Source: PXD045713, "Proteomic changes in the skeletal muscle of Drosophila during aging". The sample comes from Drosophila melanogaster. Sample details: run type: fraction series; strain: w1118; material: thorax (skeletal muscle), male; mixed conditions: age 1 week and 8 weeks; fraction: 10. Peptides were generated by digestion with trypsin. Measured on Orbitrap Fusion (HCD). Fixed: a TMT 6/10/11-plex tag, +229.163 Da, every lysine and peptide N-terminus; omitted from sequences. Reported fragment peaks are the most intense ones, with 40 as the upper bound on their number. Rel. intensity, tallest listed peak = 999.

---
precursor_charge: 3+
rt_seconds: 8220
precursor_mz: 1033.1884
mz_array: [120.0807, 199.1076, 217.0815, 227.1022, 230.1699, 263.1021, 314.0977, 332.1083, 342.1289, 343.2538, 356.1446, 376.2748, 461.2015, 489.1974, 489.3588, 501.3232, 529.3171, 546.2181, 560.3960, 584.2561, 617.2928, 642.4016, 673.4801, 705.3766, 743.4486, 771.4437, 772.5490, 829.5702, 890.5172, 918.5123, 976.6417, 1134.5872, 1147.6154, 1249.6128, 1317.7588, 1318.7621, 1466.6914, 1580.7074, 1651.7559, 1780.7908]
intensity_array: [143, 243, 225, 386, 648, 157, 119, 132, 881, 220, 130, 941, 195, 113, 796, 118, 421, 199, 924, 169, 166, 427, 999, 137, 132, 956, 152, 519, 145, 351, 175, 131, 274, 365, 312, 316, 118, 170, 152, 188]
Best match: LGELEFDTDTDDAEPEDFGVLALK (0.99)
Mods: only the fixed ones | Error: +0.0 ppm | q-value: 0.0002 | Neutral mass: 3096.543 Da | Order not fixed by the main ion series: G2-E3, D7-T8, T10-D12, P15-D17
Matched peaks: immonium F at 120.0807, internal EP-CO at 199.1076, internal DT at 217.0815, internal EP at 227.1022, tag ion at 230.1699, internal FD at 263.1021, internal DTD-H2O at 314.0977, internal DTD at 332.1083, internal PED at 342.1289, b1 at 343.2538, internal EPE at 356.1446, y1 at 376.2748, internal PEDF at 489.1974, y2 at 489.3588, a3 at 501.3232, b3 at 529.3171, internal PEDFG at 546.2181, y3 at 560.3960, b4 at 642.4016, y4 at 673.4801, a5 at 743.4486, b5 at 771.4437, y5 at 772.5490, y6 at 829.5702, a6 at 890.5172, b6 at 918.5123, y7 at 976.6417, b8 at 1134.5872, b9 at 1249.6128, y10 at 1317.7588, y10 M+1 at 1318.7621, b12 at 1580.7074, b13 at 1651.7559, b14 at 1780.7908